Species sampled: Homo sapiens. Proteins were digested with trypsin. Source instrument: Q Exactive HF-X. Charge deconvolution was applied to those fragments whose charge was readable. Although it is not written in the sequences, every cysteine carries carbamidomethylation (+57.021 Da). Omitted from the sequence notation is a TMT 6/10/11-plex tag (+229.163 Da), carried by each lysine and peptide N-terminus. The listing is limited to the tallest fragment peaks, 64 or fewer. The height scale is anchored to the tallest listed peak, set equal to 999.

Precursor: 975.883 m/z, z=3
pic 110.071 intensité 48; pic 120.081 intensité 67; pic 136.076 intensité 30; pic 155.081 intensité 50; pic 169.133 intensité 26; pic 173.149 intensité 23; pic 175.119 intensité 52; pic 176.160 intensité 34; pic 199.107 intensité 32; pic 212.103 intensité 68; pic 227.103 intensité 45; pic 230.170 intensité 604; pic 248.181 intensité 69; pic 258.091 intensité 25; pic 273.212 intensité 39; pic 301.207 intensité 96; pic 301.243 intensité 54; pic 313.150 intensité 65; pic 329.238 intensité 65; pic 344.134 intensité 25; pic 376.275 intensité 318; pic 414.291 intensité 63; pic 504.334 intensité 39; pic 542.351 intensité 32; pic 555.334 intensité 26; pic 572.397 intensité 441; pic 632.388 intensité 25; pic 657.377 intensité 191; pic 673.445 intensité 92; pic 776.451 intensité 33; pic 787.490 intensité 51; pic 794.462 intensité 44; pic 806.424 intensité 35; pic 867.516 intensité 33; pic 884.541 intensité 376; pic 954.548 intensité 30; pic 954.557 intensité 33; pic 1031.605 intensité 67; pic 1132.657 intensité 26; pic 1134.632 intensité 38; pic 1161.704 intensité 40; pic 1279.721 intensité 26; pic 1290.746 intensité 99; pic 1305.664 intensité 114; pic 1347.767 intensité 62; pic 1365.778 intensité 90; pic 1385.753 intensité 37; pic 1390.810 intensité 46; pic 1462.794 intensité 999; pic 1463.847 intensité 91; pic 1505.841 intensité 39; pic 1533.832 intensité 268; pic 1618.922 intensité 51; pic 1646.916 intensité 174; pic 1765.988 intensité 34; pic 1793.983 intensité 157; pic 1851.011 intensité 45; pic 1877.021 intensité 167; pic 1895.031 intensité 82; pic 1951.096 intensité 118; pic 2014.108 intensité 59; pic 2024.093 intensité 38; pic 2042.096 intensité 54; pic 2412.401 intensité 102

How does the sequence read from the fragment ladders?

The precursor m/z of 975.883 at charge 3+ translates to a neutral mass of 2924.627 Da.

For the y series, read from the C-terminus and start from water plus a proton (19.018):
y1 376.275: +357.257 = K(+229.16)
y3 572.397: +196.122 = maybe P + V; order not shown
y4 673.445: +101.048 = T
y5 787.490: +114.045 = N
y6 884.541: +97.051 = P
y7 1031.605: +147.064 = F
y8 1132.657: +101.052 = T
y9 1279.721: +147.064 = F
y11 1463.847: +184.126 = maybe A + L/I; order not shown
Step from the final y ion to the whole peptide (MH+): 1461.79 = a stretch that the mass alone does not identify

b ions, from the N-terminus, starting at a proton (1.007):
b1 301.207: +300.200 = A with the terminal +229.16
b2 414.291: +113.084 = L/I
b3 542.351: +128.060 = Q
b4 657.377: +115.026 = D
b6 1161.704: +504.327 = maybe F + K(+229.16); order not shown
b7 1290.746: +129.042 = E
b8 1347.767: +57.021 = G
b9 1462.794: +115.027 = tentatively D
b10 1533.832: +71.038 = A
b11 1646.916: +113.084 = L/I
b12 1793.983: +147.067 = F
b13 1895.031: +101.048 = T
b14 2042.096: +147.065 = F

Reading, N- to C-terminus: ALQD<gap 504.327>EG<gap 115.027>ALFTFPNT<gap 196.122>K (unresolved stretches are given as masses). Any L could be I.

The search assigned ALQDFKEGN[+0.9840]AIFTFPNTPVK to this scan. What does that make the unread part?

Gap 504.327 -> FK[+229.1629] (504.326)
Gap 115.027 -> N[+0.9840] (115.027)
Gap 196.122 -> PV (196.121)
Its calculated mass is 2924.626 Da, and the precursor gives 2924.627.

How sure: secure, 99%
Peak identities:
120.08: imm. F
199.11: int TP
212.10: int PN
230.17: whole tag
273.21: a1
301.21: b1
313.15: int PNT
376.28: y1
414.29: b2
542.35: b3
572.40: y3
657.38: b4
673.45: y4
787.49: y5
867.52: y6-NH3
884.54: y6
1031.61: y7
1132.66: y8
1161.70: b6
1279.72: y9
1290.75: b7
1347.77: b8
1462.79: b9
1463.85: y11
1505.84: a10
1533.83: b10
1618.92: a11
1646.92: b11
1765.99: a12
1793.98: b12
1877.02: b13-H2O
1895.03: b13
2014.11: a14
2024.09: b14-H2O
2042.10: b14